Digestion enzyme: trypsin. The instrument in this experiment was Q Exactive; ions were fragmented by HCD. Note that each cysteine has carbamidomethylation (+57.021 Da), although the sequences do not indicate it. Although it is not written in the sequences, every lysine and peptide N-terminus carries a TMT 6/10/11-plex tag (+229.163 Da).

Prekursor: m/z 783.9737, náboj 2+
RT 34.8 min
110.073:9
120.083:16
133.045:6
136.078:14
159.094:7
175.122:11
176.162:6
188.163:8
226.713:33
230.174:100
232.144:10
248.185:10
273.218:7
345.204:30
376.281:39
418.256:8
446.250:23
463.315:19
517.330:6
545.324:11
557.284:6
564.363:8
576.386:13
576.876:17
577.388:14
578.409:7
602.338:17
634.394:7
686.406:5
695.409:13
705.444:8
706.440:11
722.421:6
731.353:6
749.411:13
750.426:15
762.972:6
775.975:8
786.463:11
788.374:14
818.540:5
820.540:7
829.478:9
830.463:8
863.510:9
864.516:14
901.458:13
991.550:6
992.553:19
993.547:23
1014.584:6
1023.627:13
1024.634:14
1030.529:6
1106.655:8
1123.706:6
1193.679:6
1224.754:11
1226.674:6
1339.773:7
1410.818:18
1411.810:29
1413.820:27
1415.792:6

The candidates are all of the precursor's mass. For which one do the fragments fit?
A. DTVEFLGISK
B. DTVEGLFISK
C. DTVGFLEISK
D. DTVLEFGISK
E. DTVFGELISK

C fits best.

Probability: 99%
Identified fragments: y1 at 376.281; y2 at 463.315; y3 at 576.386; y4 at 705.444; y5 at 818.540; b1 at 345.204; b2 at 446.250; b3 at 545.324; b4 at 602.338; b5 at 749.411; b7 at 991.550; a2 at 418.256; a3 at 517.330; imm F at 120.083; cleaved tag at 230.174